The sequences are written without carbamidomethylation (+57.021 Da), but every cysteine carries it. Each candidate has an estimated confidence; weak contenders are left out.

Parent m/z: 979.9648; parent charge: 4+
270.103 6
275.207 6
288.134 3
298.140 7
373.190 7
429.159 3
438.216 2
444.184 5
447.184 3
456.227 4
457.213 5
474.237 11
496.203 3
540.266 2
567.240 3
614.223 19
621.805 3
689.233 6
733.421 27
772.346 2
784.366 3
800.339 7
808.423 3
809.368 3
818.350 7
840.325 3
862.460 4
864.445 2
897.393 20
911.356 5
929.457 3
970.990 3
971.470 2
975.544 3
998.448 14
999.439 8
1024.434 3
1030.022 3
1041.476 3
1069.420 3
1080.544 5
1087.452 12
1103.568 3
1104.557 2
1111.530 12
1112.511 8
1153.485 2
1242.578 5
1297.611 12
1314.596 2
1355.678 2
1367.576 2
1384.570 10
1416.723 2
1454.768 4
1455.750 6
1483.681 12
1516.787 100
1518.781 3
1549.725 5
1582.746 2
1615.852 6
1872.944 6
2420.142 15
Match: QMLTPCSPGDPEAIEMTWEQVPSDELLEPFVDKK
Estimated probability: 90%
Mass error: +1.1 ppm; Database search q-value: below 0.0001; Protein match: vesicle-fusing ATPase (SMACR_07470, A0A8S8ZIG2); Residues: 375-408; Observed mass: 3915.830 Da; Residues the ladder does not order: Q1-L3, P5-S7, P8-D10, P11-A13, E15-M16, E19-Q20, P22-L26, P29-D32
Peak assignments:
275.21 y2
288.13 TW internal
298.14 PEA internal
373.19 b3
429.16 PSDE internal
444.18 WEQ internal
456.23 b4-H2O
457.21 b4-NH3
474.24 b4
496.20 PGDPE internal
540.27 PEAIE internal
567.24 PGDPEA internal
614.22 PCSPGD internal
733.42 y6
800.34 b7-H2O
808.42 y14(2+)
818.35 b7
862.46 y7
897.39 b8-H2O
975.54 y8
1030.02 y17(2+)
1080.54 y18(2+)
1087.45 b10
1367.58 b13-NH3
1384.57 b13
1516.79 y13
1615.85 y14
1872.94 y16
2420.14 y20

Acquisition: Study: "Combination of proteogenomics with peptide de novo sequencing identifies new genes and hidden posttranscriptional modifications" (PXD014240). Organism: Sordaria macrospora. Experimental condition: strain: R19027 (wild type); genotype: wild type; genome: PRJNA391581; material: mycelium; time: 7 days; medium: BMM liquid medium; method: trypsin digestion, pH 8. For digestion, trypsin was used.